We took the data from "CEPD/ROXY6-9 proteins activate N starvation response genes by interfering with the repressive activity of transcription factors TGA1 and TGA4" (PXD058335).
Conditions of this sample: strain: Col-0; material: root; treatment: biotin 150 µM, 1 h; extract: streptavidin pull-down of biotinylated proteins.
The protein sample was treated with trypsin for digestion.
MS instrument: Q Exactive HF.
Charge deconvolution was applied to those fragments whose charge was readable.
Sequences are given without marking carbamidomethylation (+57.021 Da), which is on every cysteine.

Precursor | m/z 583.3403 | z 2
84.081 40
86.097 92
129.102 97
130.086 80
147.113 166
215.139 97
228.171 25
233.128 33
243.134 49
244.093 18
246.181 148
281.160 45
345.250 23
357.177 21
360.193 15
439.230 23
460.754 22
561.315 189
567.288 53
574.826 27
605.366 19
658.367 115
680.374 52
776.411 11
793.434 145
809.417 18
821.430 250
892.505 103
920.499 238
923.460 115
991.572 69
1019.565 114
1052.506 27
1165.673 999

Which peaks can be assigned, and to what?
ion	m/z
y1	147.11
y2	246.18
y3	345.25
y5	605.37
b4	561.32
b4++	281.16
b5	658.37
b6	821.43
b7	920.50
b7++	460.75
b8	1019.57
y1-H2O	129.10
y1-NH3	130.09
y2-H2O	228.17
a6	793.43
a7	892.51
a8	991.57
prec-NH3++	574.83
prec	1165.67
int PYV	360.19
K-NH3 immonium	84.08
L/I immonium	86.10

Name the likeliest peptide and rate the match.
RLYQPYVVK
Confidence in the match: confident, 99%

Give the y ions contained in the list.
y1, y2, y3 and y5.

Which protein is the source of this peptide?
Acetyl-CoA carboxylase 1 (ACC1, Q38970), residues 1078 to 1086; it is shared, with other genes numbering 8.

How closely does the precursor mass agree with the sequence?
Error +0.4 ppm vs. calculated m/z 583.3400.

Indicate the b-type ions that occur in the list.
b4, b5, b6, b7 and b8.